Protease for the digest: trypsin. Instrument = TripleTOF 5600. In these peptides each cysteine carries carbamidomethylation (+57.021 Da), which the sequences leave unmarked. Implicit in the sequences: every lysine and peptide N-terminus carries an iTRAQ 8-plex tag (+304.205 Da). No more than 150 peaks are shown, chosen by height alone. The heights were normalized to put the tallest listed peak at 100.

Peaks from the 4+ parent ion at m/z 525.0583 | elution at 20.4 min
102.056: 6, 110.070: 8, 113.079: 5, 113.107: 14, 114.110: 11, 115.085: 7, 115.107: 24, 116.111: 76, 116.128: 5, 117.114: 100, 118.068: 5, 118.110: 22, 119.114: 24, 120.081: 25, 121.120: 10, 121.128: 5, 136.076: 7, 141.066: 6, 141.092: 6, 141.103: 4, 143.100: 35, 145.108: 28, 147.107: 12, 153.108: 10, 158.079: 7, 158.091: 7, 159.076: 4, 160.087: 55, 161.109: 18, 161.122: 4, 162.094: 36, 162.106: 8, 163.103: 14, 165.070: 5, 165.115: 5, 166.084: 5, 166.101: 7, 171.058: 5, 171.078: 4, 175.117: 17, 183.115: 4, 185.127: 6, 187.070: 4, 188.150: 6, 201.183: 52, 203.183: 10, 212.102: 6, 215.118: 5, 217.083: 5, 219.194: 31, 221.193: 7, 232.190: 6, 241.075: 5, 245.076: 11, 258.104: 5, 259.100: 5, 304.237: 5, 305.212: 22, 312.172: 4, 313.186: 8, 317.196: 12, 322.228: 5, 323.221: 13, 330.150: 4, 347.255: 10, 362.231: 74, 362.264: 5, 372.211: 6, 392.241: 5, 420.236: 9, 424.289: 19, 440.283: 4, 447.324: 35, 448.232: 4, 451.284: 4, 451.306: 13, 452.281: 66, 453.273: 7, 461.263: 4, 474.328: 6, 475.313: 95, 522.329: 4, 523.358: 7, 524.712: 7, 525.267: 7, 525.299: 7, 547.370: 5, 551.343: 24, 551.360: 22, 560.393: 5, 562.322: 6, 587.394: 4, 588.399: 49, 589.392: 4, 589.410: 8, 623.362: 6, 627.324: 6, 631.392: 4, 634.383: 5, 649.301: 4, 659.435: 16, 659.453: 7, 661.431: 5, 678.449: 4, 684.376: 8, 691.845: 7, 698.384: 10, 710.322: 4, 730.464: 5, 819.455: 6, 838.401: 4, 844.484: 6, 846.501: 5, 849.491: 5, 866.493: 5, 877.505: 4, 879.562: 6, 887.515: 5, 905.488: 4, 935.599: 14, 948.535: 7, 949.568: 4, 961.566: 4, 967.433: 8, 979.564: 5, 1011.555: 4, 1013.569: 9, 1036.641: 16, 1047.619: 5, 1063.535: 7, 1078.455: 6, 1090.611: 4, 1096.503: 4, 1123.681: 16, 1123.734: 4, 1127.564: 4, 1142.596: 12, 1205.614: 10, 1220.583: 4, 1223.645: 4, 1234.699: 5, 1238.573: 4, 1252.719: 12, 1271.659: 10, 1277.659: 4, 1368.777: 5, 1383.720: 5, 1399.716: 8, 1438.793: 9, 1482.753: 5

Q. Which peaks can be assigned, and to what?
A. 175.12 y1 +R, 678.45 y3 +AK, 935.60 y6 +GSI, 1036.64 y7 +T, 1123.68 y8 +S, 1252.72 y9 +E, 684.38 y10^2 +D, 1438.79 y11 +A, 362.23 b1 +G, 475.31 b2 +I, 588.40 b3 +L, 659.44 b4 +A, 730.46 b5 +A, 158.09 y1-NH3, 589.41 y2-H2O, 661.43 y3-NH3, 1234.70 y9-H2O, 447.32 a2, 102.06 imm E, 305.21 intact tag, 113.11 reporter ion, 114.11 reporter ion, 115.11 reporter ion, 116.11 reporter ion, 117.11 reporter ion, 118.11 reporter ion, 119.11 reporter ion, 121.12 reporter ion

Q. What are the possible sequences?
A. GILAADESTGSIAKR 99%

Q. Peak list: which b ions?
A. b1, b2, b3, b4 and b5.